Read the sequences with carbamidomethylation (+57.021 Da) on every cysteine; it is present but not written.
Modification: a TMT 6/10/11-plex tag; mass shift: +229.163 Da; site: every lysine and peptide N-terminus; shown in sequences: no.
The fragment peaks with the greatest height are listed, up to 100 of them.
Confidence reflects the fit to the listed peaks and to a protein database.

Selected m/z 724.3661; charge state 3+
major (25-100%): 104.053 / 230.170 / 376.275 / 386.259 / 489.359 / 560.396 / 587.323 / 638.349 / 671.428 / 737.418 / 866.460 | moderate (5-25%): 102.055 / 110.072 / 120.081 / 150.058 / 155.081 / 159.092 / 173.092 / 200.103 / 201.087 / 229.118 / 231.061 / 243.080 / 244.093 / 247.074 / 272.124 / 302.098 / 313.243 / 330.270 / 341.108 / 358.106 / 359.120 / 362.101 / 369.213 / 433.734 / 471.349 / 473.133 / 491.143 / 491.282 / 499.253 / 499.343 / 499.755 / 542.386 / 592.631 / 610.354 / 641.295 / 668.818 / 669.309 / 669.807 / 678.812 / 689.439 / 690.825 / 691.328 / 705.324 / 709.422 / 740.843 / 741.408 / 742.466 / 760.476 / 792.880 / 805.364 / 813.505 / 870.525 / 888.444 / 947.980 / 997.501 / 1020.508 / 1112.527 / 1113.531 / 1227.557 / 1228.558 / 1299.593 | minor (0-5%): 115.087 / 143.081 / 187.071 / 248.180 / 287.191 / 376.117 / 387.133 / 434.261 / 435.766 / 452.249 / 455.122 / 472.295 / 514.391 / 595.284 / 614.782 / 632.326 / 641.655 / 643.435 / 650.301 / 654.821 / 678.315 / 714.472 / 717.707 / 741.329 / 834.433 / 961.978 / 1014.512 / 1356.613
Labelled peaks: 150.058 y1, 834.433 y7, 1020.508 y8, 792.880 y13++, 472.295 b2, 587.323 b3, 1014.512 b7, 888.444 b13++, 961.978 b14++, 102.055 immonium E, 104.053 immonium M, 110.072 immonium H, 120.081 immonium F, 159.092 immonium W, 230.170 intact tag
Ranking:
  LEDPGWSHWRPGQFVM | 75%
  none of these | 25%

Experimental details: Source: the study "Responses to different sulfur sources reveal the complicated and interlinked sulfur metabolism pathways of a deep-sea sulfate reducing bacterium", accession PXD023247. The specimen is from Oceanidesulfovibrio marinus. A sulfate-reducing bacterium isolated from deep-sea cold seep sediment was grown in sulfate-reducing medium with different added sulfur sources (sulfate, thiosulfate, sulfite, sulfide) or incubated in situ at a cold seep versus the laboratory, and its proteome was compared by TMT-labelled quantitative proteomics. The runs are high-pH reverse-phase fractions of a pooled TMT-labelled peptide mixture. The sample: run type: fraction series; strain: CS1; material: cells. The digesting enzyme was trypsin. The spectra come from Q Exactive Plus, and fragmentation was by HCD.